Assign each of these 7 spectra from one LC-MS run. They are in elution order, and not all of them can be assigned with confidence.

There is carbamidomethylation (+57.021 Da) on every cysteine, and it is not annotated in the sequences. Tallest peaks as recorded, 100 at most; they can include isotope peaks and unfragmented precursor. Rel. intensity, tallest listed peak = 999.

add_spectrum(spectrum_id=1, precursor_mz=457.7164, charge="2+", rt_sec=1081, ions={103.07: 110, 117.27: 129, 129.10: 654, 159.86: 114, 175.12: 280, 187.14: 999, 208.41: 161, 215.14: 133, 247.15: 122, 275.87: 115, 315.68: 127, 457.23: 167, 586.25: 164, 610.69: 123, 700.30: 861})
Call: TLNNCHR (medium)
Fragment ions:
| m/z | ion |
|---|---|
| 175.12 | y1 |
| 586.25 | y4 |
| 700.30 | y5 |
| 215.14 | b2 |
| 187.14 | a2 |

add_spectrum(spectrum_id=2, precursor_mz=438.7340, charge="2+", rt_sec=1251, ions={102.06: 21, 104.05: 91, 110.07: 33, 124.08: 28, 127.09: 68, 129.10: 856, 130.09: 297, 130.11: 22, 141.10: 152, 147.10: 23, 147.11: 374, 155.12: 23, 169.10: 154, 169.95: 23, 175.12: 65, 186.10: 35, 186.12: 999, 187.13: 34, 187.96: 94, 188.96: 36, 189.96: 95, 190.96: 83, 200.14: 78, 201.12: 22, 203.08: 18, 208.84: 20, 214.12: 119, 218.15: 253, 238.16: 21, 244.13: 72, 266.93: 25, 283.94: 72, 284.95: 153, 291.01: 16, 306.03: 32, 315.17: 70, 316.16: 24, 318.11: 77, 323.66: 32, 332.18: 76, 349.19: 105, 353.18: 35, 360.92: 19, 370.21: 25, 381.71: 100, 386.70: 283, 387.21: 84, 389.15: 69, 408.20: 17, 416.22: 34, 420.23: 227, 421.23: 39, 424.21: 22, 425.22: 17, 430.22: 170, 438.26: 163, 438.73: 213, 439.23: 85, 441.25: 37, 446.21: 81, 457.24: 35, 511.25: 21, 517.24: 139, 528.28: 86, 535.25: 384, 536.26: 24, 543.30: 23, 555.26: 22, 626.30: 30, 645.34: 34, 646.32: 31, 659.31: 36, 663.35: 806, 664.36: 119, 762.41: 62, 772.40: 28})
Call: NVKDAMAK (high)
Fragment ions:
| m/z | ion |
|---|---|
| 147.11 | y1 |
| 218.15 | y2 |
| 349.19 | y3 |
| 420.23 | y4 |
| 535.25 | y5 |
| 663.35 | y6 |
| 332.18 | y6++ |
| 762.41 | y7 |
| 381.71 | y7++ |
| 214.12 | b2 |
| 457.24 | b4 |
| 528.28 | b5 |
| 659.31 | b6 |
| 129.10 | y1-H2O |
| 130.09 | y1-NH3 |
| 200.14 | y2-H2O |
| 201.12 | y2-NH3 |
| 517.24 | y5-H2O |
| 645.34 | y6-H2O |
| 646.32 | y6-NH3 |
| 323.66 | y6-NH3++ |
| 511.25 | b5-NH3 |
| 186.12 | a2 |
| 430.22 | prec-NH3++ |
| 438.73 | prec++ |
| 203.08 | internal AM |
| 244.13 | internal KD |
| 315.17 | internal KDA |
| 318.11 | internal DAM |
| 389.15 | internal DAMA |
| 446.21 | internal KDAM |
| 104.05 | imm(M) |
| 130.11 | y1-H2O isotope |
| 187.13 | a2 isotope |
| 421.23 | y4 isotope |
| 439.23 | prec++ isotope |
| 536.26 | y5 isotope |
| 664.36 | y6 isotope |

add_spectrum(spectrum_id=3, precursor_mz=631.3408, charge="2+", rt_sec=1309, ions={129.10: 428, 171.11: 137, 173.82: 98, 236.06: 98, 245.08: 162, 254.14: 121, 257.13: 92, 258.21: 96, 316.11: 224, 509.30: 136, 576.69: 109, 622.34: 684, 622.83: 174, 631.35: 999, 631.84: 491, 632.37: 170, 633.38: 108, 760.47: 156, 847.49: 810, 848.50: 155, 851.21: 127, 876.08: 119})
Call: EDAVSKEVTRK (fairly high)
Fragment ions:
| m/z | ion |
|---|---|
| 760.47 | y6 |
| 847.49 | y7 |
| 509.30 | y9++ |
| 245.08 | b2 |
| 316.11 | b3 |
| 129.10 | y1-H2O |
| 622.34 | prec-H2O++ |
| 171.11 | internal AV |
| 622.83 | prec-H2O++ isotope |
| 848.50 | y7 isotope |

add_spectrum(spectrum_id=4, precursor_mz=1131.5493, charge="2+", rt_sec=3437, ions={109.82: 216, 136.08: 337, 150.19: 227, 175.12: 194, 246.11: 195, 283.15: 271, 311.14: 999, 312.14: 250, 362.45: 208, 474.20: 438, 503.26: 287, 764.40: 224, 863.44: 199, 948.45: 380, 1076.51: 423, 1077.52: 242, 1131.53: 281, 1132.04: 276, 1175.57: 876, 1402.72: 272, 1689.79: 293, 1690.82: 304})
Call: YFYVSAEQVVQGMKEAQER (fairly high)
Fragment ions:
| m/z | ion |
|---|---|
| 175.12 | y1 |
| 503.26 | y4 |
| 948.45 | y8 |
| 1076.51 | y9 |
| 1175.57 | y10 |
| 1402.72 | y12 |
| 1689.79 | y15 |
| 311.14 | b2 |
| 474.20 | b3 |
| 283.15 | a2 |
| 136.08 | imm(Y) |
| 312.14 | b2 isotope |
| 1077.52 | y9 isotope |

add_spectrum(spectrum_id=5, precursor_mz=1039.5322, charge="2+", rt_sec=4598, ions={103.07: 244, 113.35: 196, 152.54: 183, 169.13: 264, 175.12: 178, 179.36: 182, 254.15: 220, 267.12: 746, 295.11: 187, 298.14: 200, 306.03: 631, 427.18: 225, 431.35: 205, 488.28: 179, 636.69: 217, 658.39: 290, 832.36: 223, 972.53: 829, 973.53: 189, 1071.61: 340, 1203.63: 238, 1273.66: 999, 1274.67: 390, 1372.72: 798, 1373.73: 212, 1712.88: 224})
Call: YMASGPVVAMVWQGLDVVR (fairly high)
Fragment ions:
| m/z | ion |
|---|---|
| 175.12 | y1 |
| 488.28 | y4 |
| 658.39 | y6 |
| 972.53 | y8 |
| 1071.61 | y9 |
| 1273.66 | y11 |
| 1372.72 | y12 |
| 295.11 | b2 |
| 267.12 | a2 |
| 254.15 | internal GPV |
| 973.53 | y8 isotope |
| 1274.67 | y11 isotope |
| 1373.73 | y12 isotope |

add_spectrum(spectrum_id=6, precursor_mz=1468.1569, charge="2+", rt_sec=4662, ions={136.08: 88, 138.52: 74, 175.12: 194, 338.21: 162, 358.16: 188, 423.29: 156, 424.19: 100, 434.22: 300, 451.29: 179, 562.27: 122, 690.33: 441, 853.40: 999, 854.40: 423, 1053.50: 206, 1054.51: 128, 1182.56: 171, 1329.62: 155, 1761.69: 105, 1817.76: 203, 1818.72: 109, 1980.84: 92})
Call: [Gln->pyro-Glu]-QLIIEDPYYGNDSDFETVYQQCVR (high)
Fragment ions:
| m/z | ion |
|---|---|
| 175.12 | y1 |
| 434.22 | y3 |
| 562.27 | y4 |
| 690.33 | y5 |
| 853.40 | y6 |
| 1053.50 | y8 |
| 1182.56 | y9 |
| 1329.62 | y10 |
| 1817.76 | y15 |
| 1980.84 | y16 |
| 338.21 | b3 |
| 451.29 | b4 |
| 423.29 | a4 |
| 358.16 | internal IED |
| 424.19 | internal PYY |
| 136.08 | imm(Y) |
| 854.40 | y6 isotope |
| 1054.51 | y8 isotope |

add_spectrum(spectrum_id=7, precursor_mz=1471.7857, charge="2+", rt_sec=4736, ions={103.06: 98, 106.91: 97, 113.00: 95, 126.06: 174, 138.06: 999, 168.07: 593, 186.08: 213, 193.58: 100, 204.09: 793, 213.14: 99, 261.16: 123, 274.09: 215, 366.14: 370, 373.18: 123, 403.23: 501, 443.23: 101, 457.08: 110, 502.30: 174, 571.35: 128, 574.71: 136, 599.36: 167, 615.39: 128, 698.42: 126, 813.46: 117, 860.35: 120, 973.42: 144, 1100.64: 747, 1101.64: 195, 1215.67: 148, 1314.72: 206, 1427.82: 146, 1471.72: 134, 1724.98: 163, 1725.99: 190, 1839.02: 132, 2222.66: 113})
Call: AM[Oxidation]EGTIDGSLINPTVIVDPFQILVAANK (fairly high)
Fragment ions:
| m/z | ion |
|---|---|
| 261.16 | y2 |
| 403.23 | y4 |
| 502.30 | y5 |
| 615.39 | y6 |
| 1100.64 | y10 |
| 1215.67 | y11 |
| 1314.72 | y12 |
| 1427.82 | y13 |
| 1724.98 | y16 |
| 1839.02 | y17 |
| 860.35 | b9-H2O |
| 973.42 | b10-H2O |
| 373.18 | internal PFQ |
| 599.36 | internal PFQIL |
| 698.42 | internal PFQILV |
| 1101.64 | y10 isotope |
| 1725.99 | y16 isotope |

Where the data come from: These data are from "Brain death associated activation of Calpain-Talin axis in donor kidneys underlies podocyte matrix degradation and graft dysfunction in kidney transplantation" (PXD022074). Material from Homo sapiens was analysed. The study asks whether proteolytic degradation of podocyte cytoskeletal proteins in kidneys donated after brain death relates to post-transplant graft dysfunction. Pooled donor kidney biopsies from suboptimal and good outcome groups were separated by SDS-PAGE, and gel lanes were cut into slices for protein topography and migration analysis (PROTOMAP). Each pool was run in two aliquot lanes. Experimental condition: run type: fraction series; material: kidney cortex biopsy, pooled; fraction: gel slice 21. The protein sample was treated with trypsin for digestion. Acquired on Q Exactive HF.